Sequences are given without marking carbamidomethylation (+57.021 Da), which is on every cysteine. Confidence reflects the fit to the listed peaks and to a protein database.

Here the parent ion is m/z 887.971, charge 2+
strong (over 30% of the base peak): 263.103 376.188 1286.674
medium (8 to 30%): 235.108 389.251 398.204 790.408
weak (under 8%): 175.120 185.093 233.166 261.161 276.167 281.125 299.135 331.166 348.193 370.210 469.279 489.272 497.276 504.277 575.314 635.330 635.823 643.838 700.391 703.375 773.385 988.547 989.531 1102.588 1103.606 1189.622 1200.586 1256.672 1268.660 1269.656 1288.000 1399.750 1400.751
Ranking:
1. DFLLPSNVVSQADLTR: 99%
Mods: none; Chemical formula: C78H127N21O26; Cleavages seen: 13 of 15; Measured neutral mass: 1773.927 Da
Explained peaks: y(1) 175.12; y(2) 276.17; y(3) 389.25; y(4) 504.28; y(5) 575.31; y(6) 703.38; y(7) 790.41; y(9) 988.55; y(10) 1102.59; y(11) 1189.62; y(12) 1286.67; y(12)++ 643.84; y(13) 1399.75; b(2) 263.10; b(3) 376.19; b(4) 489.27; y(7)-NH3 773.39; y(12)-H2O 1268.66; y(12)-NH3 1269.66; y(12)-NH3++ 635.33; a(2) 235.11; a(3) 348.19; internal PS 185.09; internal FL-CO 233.17; internal FL 261.16; internal PSN-H2O 281.13; internal PSN 299.14; internal PSNV 398.20; internal PSNVV 497.28; y(13) isotope 1400.75

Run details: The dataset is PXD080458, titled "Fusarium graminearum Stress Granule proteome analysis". Species: Fusarium graminearum. Experimental condition: extract: stress granule-enriched fraction. The proteins were cleaved with trypsin. MS/MS acquired on Q Exactive.